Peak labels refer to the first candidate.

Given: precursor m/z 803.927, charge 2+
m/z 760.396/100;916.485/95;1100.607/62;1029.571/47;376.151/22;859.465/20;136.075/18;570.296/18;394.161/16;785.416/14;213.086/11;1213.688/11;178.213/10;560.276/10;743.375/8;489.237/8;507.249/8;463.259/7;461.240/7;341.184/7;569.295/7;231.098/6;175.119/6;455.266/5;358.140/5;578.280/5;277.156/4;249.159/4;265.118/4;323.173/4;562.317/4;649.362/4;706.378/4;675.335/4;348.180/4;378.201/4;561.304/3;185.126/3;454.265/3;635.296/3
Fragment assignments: 175.119 (y1 +R), 760.396 (y7), 859.465 (y8 +V), 916.485 (y9 +G), 1029.571 (y10 +L), 1100.607 (y11 +A), 1213.688 (y12 +I), 231.098 (b2 +ET), 394.161 (b3 +Y), 507.249 (b4 +I), 578.280 (b5 +A), 743.375 (y7-NH3), 213.086 (b2-H2O), 376.151 (b3-H2O), 489.237 (b4-H2O), 560.276 (b5-H2O), 249.159 (int(YI-CO)), 265.118 (int(TY)), 277.156 (int(YI)), 378.201 (int(TYI)), 136.075 (imm Y)
Potential peptides:
1) ETYIALGVPTNSSVR	very high, 99%
Mods: none | Molecular formula: C70H115N19O24 | Theoretical neutral mass: 1605.8362 Da

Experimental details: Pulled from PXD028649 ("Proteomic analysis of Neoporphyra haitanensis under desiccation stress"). Organism of origin: Pyropia haitanensis. The sample: material: thalli; treatment: desiccation to 5% relative water content. The peptides come from proteins digested with trypsin. Setup: Orbitrap Fusion Lumos, HCD.